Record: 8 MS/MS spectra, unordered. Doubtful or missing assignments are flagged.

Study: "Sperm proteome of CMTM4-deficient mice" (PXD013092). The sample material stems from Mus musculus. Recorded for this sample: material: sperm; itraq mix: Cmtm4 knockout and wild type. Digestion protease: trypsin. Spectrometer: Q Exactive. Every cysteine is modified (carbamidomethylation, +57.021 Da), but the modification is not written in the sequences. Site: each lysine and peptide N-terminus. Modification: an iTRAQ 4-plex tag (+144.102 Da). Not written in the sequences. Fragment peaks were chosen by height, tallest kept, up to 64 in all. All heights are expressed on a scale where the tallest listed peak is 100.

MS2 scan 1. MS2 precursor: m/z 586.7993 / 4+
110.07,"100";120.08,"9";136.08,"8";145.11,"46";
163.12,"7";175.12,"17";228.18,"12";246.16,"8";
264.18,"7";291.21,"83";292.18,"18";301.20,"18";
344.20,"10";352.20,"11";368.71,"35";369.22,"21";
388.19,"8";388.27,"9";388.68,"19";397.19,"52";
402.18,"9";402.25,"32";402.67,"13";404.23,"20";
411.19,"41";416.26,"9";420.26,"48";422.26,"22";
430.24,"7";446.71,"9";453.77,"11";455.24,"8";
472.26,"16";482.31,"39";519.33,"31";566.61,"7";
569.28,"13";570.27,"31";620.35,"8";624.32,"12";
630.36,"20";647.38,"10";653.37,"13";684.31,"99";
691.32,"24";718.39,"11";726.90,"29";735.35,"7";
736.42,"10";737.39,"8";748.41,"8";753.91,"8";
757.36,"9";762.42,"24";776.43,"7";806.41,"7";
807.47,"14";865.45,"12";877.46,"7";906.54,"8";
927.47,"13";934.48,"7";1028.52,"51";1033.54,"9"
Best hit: FYN[Deamidated]NHAFKEQEQVEK
ID confidence: 60%
Alternatives: FYNN[Deamidated]HAFKEQEQVEK (prob. 30%)
Annotation for the leading candidate:
110.07,"100" H immonium;120.08,"9" F immonium;136.08,"8" Y immonium;145.11,"46" tag ion;
163.12,"7" n/a;175.12,"17" n/a;228.18,"12" n/a;246.16,"8" n/a;
264.18,"7" a1;291.21,"83" y1;292.18,"18" b1;301.20,"18" n/a;
344.20,"10" n/a;352.20,"11" n/a;368.71,"35" n/a;369.22,"21" n/a;
388.19,"8" n/a;388.27,"9" n/a;388.68,"19" n/a;397.19,"52" n/a;
402.18,"9" b5-H2O^2+;402.25,"32" y2-H2O;402.67,"13" b5-NH3^2+;404.23,"20" n/a;
411.19,"41" b5^2+;416.26,"9" n/a;420.26,"48" y2;422.26,"22" n/a;
430.24,"7" n/a;446.71,"9" b6^2+;453.77,"11" n/a;455.24,"8" b2;
472.26,"16" n/a;482.31,"39" n/a;519.33,"31" y3;566.61,"7" b11^3+;
569.28,"13" n/a;570.27,"31" b3;620.35,"8" internal AFKE;624.32,"12" n/a;
630.36,"20" y4-NH3;647.38,"10" y4;653.37,"13" y8^2+;684.31,"99" b4;
691.32,"24" n/a;718.39,"11" y9-NH3^2+;726.90,"29" y9^2+;735.35,"7" n/a;
736.42,"10" n/a;737.39,"8" n/a;748.41,"8" n/a;753.91,"8" y10-NH3^2+;
757.36,"9" n/a;762.42,"24" y10^2+;776.43,"7" y5;806.41,"7" n/a;
807.47,"14" n/a;865.45,"12" n/a;877.46,"7" n/a;906.54,"8" n/a;
927.47,"13" n/a;934.48,"7" n/a;1028.52,"51" n/a;1033.54,"9" y7

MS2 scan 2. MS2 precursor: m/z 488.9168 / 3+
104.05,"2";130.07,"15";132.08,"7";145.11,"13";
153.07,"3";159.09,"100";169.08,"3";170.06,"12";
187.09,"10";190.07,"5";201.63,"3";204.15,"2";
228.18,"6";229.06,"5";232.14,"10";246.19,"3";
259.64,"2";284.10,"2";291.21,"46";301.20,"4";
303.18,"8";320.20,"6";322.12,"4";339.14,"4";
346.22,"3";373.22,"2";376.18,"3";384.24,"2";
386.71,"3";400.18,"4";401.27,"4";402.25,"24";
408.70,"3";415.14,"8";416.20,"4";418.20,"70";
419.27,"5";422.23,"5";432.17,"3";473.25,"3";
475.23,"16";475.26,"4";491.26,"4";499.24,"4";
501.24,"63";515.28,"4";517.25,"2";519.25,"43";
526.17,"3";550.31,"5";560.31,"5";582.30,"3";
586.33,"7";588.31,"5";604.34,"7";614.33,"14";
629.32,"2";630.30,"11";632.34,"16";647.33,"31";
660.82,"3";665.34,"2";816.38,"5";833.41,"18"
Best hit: no confident match

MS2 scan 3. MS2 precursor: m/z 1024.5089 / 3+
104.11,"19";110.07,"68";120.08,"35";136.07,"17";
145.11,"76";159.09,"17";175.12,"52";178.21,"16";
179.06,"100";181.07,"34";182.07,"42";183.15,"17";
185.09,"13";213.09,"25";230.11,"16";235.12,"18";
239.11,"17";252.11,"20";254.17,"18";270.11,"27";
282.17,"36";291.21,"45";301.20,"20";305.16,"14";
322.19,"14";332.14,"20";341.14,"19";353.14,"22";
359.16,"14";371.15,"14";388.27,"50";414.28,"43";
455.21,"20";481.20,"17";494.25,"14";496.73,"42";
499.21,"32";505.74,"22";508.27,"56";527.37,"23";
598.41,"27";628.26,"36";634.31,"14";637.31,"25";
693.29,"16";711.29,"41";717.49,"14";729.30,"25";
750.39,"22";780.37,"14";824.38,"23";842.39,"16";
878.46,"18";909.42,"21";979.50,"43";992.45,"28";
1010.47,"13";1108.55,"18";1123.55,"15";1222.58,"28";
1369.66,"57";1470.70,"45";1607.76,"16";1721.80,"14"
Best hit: HPN[Deamidated]GTQETILLNHTFNETQIEWFR selected as M+1
ID confidence: 90%
Alternatives: -
Annotation:
104.11,"19" n/a;110.07,"68" H immonium;120.08,"35" F immonium;136.07,"17" n/a;
145.11,"76" tag ion;159.09,"17" W immonium;175.12,"52" y1;178.21,"16" n/a;
179.06,"100" n/a;181.07,"34" n/a;182.07,"42" n/a;183.15,"17" n/a;
185.09,"13" internal PN[Deamidated]-CO;213.09,"25" internal PN[Deamidated];230.11,"16" internal TQ;235.12,"18" n/a;
239.11,"17" b3-NH3^2+;252.11,"20" internal NH;254.17,"18" a1;270.11,"27" internal PN[Deamidated]G;
282.17,"36" b1;291.21,"45" n/a;301.20,"20" n/a;305.16,"14" y2-NH3;
322.19,"14" y2;332.14,"20" n/a;341.14,"19" internal TQE-H2O;353.14,"22" n/a;
359.16,"14" internal TQE;371.15,"14" internal PN[Deamidated]GT;388.27,"50" n/a;414.28,"43" n/a;
455.21,"20" b7^2+;481.20,"17" n/a;494.25,"14" b3;496.73,"42" b8-H2O^2+;
499.21,"32" internal PN[Deamidated]GTQ;505.74,"22" b8^2+;508.27,"56" y3;527.37,"23" n/a;
598.41,"27" n/a;628.26,"36" internal PN[Deamidated]GTQE;634.31,"14" b5-H2O;637.31,"25" y4;
693.29,"16" n/a;711.29,"41" n/a;717.49,"14" n/a;729.30,"25" n/a;
750.39,"22" y5;780.37,"14" b6;824.38,"23" n/a;842.39,"16" n/a;
878.46,"18" y6;909.42,"21" b7;979.50,"43" y7;992.45,"28" b8-H2O;
1010.47,"13" b8;1108.55,"18" y8;1123.55,"15" b9;1222.58,"28" y9;
1369.66,"57" y10;1470.70,"45" y11;1607.76,"16" y12;1721.80,"14" y13

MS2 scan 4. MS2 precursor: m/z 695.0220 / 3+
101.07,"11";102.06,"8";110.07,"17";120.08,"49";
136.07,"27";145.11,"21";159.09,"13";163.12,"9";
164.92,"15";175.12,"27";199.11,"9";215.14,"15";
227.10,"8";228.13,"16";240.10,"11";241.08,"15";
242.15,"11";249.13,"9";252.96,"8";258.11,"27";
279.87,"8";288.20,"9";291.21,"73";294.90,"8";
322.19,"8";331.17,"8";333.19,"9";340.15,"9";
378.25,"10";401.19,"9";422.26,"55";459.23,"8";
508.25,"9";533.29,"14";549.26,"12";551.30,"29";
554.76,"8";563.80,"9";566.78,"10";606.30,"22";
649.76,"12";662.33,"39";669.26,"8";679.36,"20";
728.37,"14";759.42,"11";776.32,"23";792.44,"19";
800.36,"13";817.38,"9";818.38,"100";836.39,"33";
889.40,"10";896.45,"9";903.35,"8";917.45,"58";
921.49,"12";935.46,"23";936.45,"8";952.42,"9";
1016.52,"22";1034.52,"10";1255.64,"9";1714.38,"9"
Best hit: LW[Dioxidation]GTSDVVQEIQEMK
ID confidence: 85%
Alternatives: -
Annotation:
101.07,"11" Q immonium;102.06,"8" E immonium;110.07,"17" n/a;120.08,"49" n/a;
136.07,"27" n/a;145.11,"21" tag ion;159.09,"13" W immonium;163.12,"9" n/a;
164.92,"15" n/a;175.12,"27" n/a;199.11,"9" n/a;215.14,"15" n/a;
227.10,"8" n/a;228.13,"16" internal VQ;240.10,"11" internal QE-H2O;241.08,"15" n/a;
242.15,"11" internal IQ;249.13,"9" n/a;252.96,"8" n/a;258.11,"27" internal QE;
279.87,"8" n/a;288.20,"9" n/a;291.21,"73" y1;294.90,"8" n/a;
322.19,"8" n/a;331.17,"8" y4-H2O^2+;333.19,"9" n/a;340.15,"9" n/a;
378.25,"10" n/a;401.19,"9" n/a;422.26,"55" y2;459.23,"8" n/a;
508.25,"9" n/a;533.29,"14" b3;549.26,"12" n/a;551.30,"29" y3;
554.76,"8" n/a;563.80,"9" n/a;566.78,"10" n/a;606.30,"22" n/a;
649.76,"12" n/a;662.33,"39" y4-NH3;669.26,"8" n/a;679.36,"20" y4;
728.37,"14" n/a;759.42,"11" n/a;776.32,"23" n/a;792.44,"19" y5;
800.36,"13" n/a;817.38,"9" n/a;818.38,"100" b6-H2O;836.39,"33" b6;
889.40,"10" n/a;896.45,"9" n/a;903.35,"8" n/a;917.45,"58" b7-H2O;
921.49,"12" y6;935.46,"23" b7;936.45,"8" n/a;952.42,"9" n/a;
1016.52,"22" b8-H2O;1034.52,"10" b8;1255.64,"9" n/a;1714.38,"9" n/a

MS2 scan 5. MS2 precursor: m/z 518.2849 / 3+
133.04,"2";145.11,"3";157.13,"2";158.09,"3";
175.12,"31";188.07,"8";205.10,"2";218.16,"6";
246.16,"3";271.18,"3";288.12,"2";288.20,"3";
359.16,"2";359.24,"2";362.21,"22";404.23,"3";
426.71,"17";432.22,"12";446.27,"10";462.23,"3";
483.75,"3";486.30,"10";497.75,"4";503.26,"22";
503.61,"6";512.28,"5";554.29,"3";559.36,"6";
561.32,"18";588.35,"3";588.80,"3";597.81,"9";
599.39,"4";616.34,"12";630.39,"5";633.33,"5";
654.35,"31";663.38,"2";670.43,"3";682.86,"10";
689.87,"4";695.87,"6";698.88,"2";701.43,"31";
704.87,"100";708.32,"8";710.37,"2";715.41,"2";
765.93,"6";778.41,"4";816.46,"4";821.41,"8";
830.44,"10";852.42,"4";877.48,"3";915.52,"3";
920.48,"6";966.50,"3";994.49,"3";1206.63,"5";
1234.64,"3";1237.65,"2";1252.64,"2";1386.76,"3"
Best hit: TGEAIVDAALSALR + a sodium ion in place of a proton (+21.982 Da) (site open)
ID confidence: 90%
Alternatives: -
Annotation:
133.04,"2" n/a;145.11,"3" tag ion;157.13,"2" n/a;158.09,"3" y1-NH3;
175.12,"31" y1;188.07,"8" n/a;205.10,"2" n/a;218.16,"6" a1;
246.16,"3" b1;271.18,"3" y2-NH3;288.12,"2" n/a;288.20,"3" y2;
359.16,"2" n/a;359.24,"2" y3;362.21,"22" n/a;404.23,"3" a3;
426.71,"17" n/a;432.22,"12" b3;446.27,"10" y4;462.23,"3" n/a;
483.75,"3" n/a;486.30,"10" n/a;497.75,"4" n/a;503.26,"22" b4;
503.61,"6" n/a;512.28,"5" p-H2O^3+;554.29,"3" n/a;559.36,"6" y5;
561.32,"18" y11^2+;588.35,"3" a5;588.80,"3" n/a;597.81,"9" n/a;
599.39,"4" n/a;616.34,"12" b5;630.39,"5" y6;633.33,"5" n/a;
654.35,"31" y13^2+;663.38,"2" n/a;670.43,"3" n/a;682.86,"10" n/a;
689.87,"4" n/a;695.87,"6" n/a;698.88,"2" n/a;701.43,"31" y7;
704.87,"100" n/a;708.32,"8" n/a;710.37,"2" n/a;715.41,"2" b6;
765.93,"6" n/a;778.41,"4" n/a;816.46,"4" n/a;821.41,"8" y8-NH3;
830.44,"10" n/a;852.42,"4" b7;877.48,"3" n/a;915.52,"3" n/a;
920.48,"6" y9-NH3;966.50,"3" a9;994.49,"3" b9;1206.63,"5" n/a;
1234.64,"3" n/a;1237.65,"2" n/a;1252.64,"2" n/a;1386.76,"3" n/a

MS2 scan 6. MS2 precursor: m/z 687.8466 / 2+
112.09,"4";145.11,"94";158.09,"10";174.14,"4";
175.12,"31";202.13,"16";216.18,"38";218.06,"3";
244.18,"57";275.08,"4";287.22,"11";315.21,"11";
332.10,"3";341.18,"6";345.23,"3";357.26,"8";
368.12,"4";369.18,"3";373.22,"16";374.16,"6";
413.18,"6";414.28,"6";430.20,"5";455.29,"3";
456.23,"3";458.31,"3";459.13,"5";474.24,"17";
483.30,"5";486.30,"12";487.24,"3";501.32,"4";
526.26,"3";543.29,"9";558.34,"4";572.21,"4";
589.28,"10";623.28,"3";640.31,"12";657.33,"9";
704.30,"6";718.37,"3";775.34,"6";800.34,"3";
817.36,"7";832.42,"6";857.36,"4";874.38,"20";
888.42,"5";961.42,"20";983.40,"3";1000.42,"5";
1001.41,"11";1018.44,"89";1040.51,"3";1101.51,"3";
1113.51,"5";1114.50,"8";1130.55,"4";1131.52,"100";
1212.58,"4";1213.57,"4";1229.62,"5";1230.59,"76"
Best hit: VIGSGCNLD[Dehydrated]SAR
ID confidence: 80%
Alternatives: VIGSGCNLDS[Dehydrated]AR (prob. 5%)
Annotation for the leading candidate:
112.09,"4" R-NH3 immonium;145.11,"94" tag ion;158.09,"10" y1-NH3;174.14,"4" n/a;
175.12,"31" y1;202.13,"16" n/a;216.18,"38" a1;218.06,"3" internal GC;
244.18,"57" b1;275.08,"4" internal CN;287.22,"11" n/a;315.21,"11" n/a;
332.10,"3" internal GCN;341.18,"6" n/a;345.23,"3" n/a;357.26,"8" b2;
368.12,"4" n/a;369.18,"3" internal LD[Dehydrated]SA;373.22,"16" n/a;374.16,"6" n/a;
413.18,"6" y4-NH3;414.28,"6" b3;430.20,"5" y4;455.29,"3" n/a;
456.23,"3" n/a;458.31,"3" n/a;459.13,"5" n/a;474.24,"17" n/a;
483.30,"5" b4-H2O;486.30,"12" n/a;487.24,"3" n/a;501.32,"4" b4;
526.26,"3" y5-NH3;543.29,"9" y5;558.34,"4" b5;572.21,"4" n/a;
589.28,"10" n/a;623.28,"3" n/a;640.31,"12" y6-NH3;657.33,"9" y6;
704.30,"6" n/a;718.37,"3" b6;775.34,"6" n/a;800.34,"3" y7-NH3;
817.36,"7" y7;832.42,"6" b7;857.36,"4" y8-NH3;874.38,"20" y8;
888.42,"5" n/a;961.42,"20" y9;983.40,"3" n/a;1000.42,"5" y10-H2O;
1001.41,"11" y10-NH3;1018.44,"89" y10;1040.51,"3" n/a;1101.51,"3" n/a;
1113.51,"5" y11-H2O;1114.50,"8" y11-NH3;1130.55,"4" n/a;1131.52,"100" y11;
1212.58,"4" n/a;1213.57,"4" n/a;1229.62,"5" n/a;1230.59,"76" n/a

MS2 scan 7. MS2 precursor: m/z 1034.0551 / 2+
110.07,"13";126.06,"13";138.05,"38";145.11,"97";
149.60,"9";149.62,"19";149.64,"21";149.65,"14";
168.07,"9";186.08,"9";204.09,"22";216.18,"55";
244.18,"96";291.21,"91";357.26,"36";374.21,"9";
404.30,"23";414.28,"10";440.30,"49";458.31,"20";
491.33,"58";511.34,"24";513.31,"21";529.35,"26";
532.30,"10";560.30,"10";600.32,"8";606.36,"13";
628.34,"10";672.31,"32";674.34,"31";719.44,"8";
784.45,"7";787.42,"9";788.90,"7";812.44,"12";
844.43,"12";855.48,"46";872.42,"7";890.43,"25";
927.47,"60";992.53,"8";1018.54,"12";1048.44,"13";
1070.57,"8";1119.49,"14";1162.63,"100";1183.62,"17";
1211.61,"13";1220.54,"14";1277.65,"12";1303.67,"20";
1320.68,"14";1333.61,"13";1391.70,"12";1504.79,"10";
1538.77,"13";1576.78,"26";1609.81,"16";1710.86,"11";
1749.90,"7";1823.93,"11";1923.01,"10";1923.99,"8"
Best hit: VITAFNDGLNHLDSLK plus a sodium ion in place of a proton (+21.982 Da), site not determined
ID confidence: 90%
Alternatives: -
Annotation:
110.07,"13" H immonium;126.06,"13" n/a;138.05,"38" n/a;145.11,"97" tag ion;
149.60,"9" n/a;149.62,"19" n/a;149.64,"21" n/a;149.65,"14" n/a;
168.07,"9" n/a;186.08,"9" n/a;204.09,"22" n/a;216.18,"55" a1;
244.18,"96" b1;291.21,"91" y1;357.26,"36" b2;374.21,"9" n/a;
404.30,"23" y2;414.28,"10" n/a;440.30,"49" b3-H2O;458.31,"20" b3;
491.33,"58" y3;511.34,"24" b4-H2O;513.31,"21" n/a;529.35,"26" b4;
532.30,"10" n/a;560.30,"10" n/a;600.32,"8" n/a;606.36,"13" y4;
628.34,"10" n/a;672.31,"32" n/a;674.34,"31" n/a;719.44,"8" y5;
784.45,"7" n/a;787.42,"9" n/a;788.90,"7" b13^2+;812.44,"12" n/a;
844.43,"12" n/a;855.48,"46" n/a;872.42,"7" n/a;890.43,"25" n/a;
927.47,"60" b7;992.53,"8" n/a;1018.54,"12" n/a;1048.44,"13" n/a;
1070.57,"8" n/a;1119.49,"14" n/a;1162.63,"100" n/a;1183.62,"17" a10;
1211.61,"13" b10;1220.54,"14" n/a;1277.65,"12" y10;1303.67,"20" n/a;
1320.68,"14" n/a;1333.61,"13" n/a;1391.70,"12" y11;1504.79,"10" n/a;
1538.77,"13" y12;1576.78,"26" b13;1609.81,"16" y13;1710.86,"11" y14;
1749.90,"7" n/a;1823.93,"11" y15;1923.01,"10" n/a;1923.99,"8" n/a

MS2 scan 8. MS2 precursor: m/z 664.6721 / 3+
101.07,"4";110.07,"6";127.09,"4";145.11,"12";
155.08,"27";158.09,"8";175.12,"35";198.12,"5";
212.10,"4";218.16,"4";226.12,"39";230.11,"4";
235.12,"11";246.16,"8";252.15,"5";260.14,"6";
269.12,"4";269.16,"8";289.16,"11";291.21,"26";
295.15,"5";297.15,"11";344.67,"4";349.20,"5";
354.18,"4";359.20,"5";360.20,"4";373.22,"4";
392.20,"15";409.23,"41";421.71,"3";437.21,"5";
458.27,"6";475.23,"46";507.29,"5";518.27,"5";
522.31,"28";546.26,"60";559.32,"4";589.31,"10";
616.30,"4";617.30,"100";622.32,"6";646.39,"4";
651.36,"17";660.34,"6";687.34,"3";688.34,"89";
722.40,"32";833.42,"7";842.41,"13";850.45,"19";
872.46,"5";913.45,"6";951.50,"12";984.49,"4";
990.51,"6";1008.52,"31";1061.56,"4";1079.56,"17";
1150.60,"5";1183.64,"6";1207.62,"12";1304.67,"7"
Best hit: TGGDAAAPGAAGTQAELPHR
ID confidence: 99%
Alternatives: -
Annotation:
101.07,"4" Q immonium;110.07,"6" H immonium;127.09,"4" internal PG-CO;145.11,"12" tag ion;
155.08,"27" internal PG;158.09,"8" y1-NH3;175.12,"35" y1;198.12,"5" n/a;
212.10,"4" internal TQ-H2O;218.16,"4" a1;226.12,"39" internal APG;230.11,"4" internal TQ;
235.12,"11" internal PH;246.16,"8" b1;252.15,"5" n/a;260.14,"6" n/a;
269.12,"4" n/a;269.16,"8" n/a;289.16,"11" n/a;291.21,"26" n/a;
295.15,"5" y2-NH3;297.15,"11" internal AAPG;344.67,"4" n/a;349.20,"5" n/a;
354.18,"4" internal PGAAG;359.20,"5" n/a;360.20,"4" b3;373.22,"4" n/a;
392.20,"15" y3-NH3;409.23,"41" y3;421.71,"3" n/a;437.21,"5" n/a;
458.27,"6" n/a;475.23,"46" b4;507.29,"5" n/a;518.27,"5" a5;
522.31,"28" y4;546.26,"60" b5;559.32,"4" n/a;589.31,"10" a6;
616.30,"4" n/a;617.30,"100" b6;622.32,"6" n/a;646.39,"4" n/a;
651.36,"17" y5;660.34,"6" a7;687.34,"3" n/a;688.34,"89" b7;
722.40,"32" y6;833.42,"7" y7-NH3;842.41,"13" b9;850.45,"19" y7;
872.46,"5" n/a;913.45,"6" b10;951.50,"12" y8;984.49,"4" b11;
990.51,"6" y9-H2O;1008.52,"31" y9;1061.56,"4" y10-H2O;1079.56,"17" y10;
1150.60,"5" y11;1183.64,"6" n/a;1207.62,"12" y12;1304.67,"7" y13